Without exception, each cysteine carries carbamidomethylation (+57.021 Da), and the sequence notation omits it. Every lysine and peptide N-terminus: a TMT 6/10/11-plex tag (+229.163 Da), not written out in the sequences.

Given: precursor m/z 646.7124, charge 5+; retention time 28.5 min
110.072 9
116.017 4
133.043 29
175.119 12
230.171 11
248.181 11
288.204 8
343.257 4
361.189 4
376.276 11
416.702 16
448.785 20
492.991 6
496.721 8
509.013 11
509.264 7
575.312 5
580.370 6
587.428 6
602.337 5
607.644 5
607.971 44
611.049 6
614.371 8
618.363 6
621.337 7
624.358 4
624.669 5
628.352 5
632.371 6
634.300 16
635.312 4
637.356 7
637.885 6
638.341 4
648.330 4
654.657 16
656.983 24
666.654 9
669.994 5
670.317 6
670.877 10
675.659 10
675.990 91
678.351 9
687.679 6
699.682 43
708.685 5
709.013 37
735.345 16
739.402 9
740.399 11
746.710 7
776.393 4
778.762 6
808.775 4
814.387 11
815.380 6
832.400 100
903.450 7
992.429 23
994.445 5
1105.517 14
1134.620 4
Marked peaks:
- 110.072: imm H
- 133.043: imm C(cam)
- 175.119: y1
- 230.171: whole tag
- 288.204: y2
- 416.702: y7++
- 448.785: b4++
- 496.721: y8++
- 587.428: b1
- 607.971: b14+++
- 621.337: b8++
- 634.300: y5
- 656.983: b15+++
- 670.877: b9++
- 675.990: b16+++
- 709.013: b17+++
- 735.345: y6
- 739.402: b10++
- 746.710: b18+++
- 814.387: y7-H2O
- 815.380: y7-NH3
- 832.400: y7
- 992.429: y8
- 1105.517: y9
Proposed peptides:
1) KPPDAGGCVHGDGDM[+15.9949]GVLCPTGCELR (99%)
Formula: C127[13C]8H219N37[15N]2O44S4
Calculated monoisotopic mass: 3228.5190 Da
Error: +2.0 ppm
Backbone bonds with an ion: 15 of 25
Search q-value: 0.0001
Species: Rattus norvegicus
Precursor neutral mass: 3228.526 Da
Order not shown by the fragments: P2-D4, A5-C8, G11-D14, G22-E24

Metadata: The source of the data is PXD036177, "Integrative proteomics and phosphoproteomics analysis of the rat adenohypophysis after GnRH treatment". The sample was prepared from Rattus norvegicus. Sample conditions: material: adenohypophysis; multiplexed conditions: negative control and GnRH (gonadorelin) treated. Enzymatic digestion was performed using trypsin. Recorded with HCD fragmentation (instrument: Q Exactive HF).